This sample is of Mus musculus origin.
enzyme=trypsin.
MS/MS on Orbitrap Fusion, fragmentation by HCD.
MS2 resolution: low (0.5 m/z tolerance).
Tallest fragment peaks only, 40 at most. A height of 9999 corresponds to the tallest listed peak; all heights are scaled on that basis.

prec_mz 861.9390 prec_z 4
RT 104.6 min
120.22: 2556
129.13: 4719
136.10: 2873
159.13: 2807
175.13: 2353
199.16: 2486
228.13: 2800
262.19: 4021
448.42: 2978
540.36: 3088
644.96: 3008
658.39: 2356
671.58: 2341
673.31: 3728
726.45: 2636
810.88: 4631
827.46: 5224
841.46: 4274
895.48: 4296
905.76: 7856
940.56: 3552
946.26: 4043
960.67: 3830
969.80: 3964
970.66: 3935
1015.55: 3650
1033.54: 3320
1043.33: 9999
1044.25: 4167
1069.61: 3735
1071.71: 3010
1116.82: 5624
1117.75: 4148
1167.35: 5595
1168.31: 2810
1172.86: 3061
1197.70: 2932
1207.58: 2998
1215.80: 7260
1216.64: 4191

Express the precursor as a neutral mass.
3443.727 Da, obtained as 4 × (m/z − 1.00728).

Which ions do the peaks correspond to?
175.13 -> y1, 262.19 -> y2, 540.36 -> y4, 726.45 -> y6, 827.46 -> y7, 940.56 -> y8, 1069.61 -> y9, 1197.70 -> y10, 905.76 -> y15^2+, 969.80 -> y16^2+, 1043.33 -> y17^2+, 1116.82 -> y18^2+, 1167.35 -> y19^2+, 1215.80 -> y20^2+, 810.88 -> y20^3+, 228.13 -> b2, 673.31 -> b6, 841.46 -> b8, 1015.55 -> b10, 120.22 -> immonium F, 136.10 -> immonium Y, 159.13 -> immonium W

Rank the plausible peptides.
1. VKESQTPASSPTFFQAELWIKELTSVYDSR [99%]

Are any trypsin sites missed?
Missed cleavage count: 2; located after K2 and K21.

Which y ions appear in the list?
y1, y2, y4, y6, y7, y8, y9, y10, y15, y16, y17, y18, y19 and y20.